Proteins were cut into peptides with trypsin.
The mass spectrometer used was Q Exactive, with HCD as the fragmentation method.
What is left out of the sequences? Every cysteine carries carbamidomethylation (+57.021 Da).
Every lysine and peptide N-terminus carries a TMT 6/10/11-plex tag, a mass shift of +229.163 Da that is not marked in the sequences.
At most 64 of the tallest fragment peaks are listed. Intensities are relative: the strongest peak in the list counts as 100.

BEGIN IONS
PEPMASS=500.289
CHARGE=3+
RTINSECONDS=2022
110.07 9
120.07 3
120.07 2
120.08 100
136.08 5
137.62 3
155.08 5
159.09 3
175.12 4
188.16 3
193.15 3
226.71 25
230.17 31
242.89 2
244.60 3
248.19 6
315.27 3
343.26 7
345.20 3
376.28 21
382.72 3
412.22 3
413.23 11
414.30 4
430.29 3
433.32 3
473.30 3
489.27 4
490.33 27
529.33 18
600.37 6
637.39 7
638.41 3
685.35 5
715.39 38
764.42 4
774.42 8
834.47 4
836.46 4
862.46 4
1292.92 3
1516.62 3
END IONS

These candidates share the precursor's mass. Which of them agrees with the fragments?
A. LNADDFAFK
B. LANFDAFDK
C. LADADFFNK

Answer: C, LADADFFNK. b and y ions matched in the spectrum: 2 for A, 3 for B and 9 for C.

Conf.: 0.99
Fragment annotation:
y1	376.28
y2	490.33
y3	637.39
b1	343.26
b2	414.30
b3	529.33
b4	600.37
b5	715.39
b6	862.46
y2-NH3	473.30
a1	315.27
a6	834.47
imm. F	120.08
whole tag	230.17
y3 13C	638.41